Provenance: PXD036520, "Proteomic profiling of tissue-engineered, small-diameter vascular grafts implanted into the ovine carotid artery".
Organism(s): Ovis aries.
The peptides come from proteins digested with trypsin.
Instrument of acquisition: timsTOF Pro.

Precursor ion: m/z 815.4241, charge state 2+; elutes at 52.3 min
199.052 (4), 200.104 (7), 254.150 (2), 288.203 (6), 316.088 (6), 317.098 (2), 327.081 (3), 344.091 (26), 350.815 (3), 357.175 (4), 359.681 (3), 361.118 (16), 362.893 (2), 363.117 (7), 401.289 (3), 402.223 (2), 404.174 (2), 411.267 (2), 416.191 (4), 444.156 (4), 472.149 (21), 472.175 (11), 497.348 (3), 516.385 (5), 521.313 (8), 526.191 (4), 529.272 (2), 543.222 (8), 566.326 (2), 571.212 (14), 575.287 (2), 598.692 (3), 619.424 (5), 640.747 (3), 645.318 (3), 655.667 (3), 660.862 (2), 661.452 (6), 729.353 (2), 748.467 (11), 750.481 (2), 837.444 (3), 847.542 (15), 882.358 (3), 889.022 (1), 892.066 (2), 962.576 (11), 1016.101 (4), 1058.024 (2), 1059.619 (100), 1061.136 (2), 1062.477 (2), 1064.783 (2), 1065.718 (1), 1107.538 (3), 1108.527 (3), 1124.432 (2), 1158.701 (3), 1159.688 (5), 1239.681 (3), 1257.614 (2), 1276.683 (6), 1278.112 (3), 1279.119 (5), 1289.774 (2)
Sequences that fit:
1. C[Pyro-carbamidomethyl]EAQVPDVSFLLLR, 70%
2. anything else, 30%
Peak annotations:
y9	1059.62
b3	344.09
b4	472.15
y7	847.54
b5	571.21
y8	962.58
y6	748.47
y9-H2O++	521.31
a5	543.22
internal AQ	200.10
y2	288.20
y5	661.45
a4	444.16
y3	401.29
y4-NH3	497.35
y10	1158.70
b8	882.36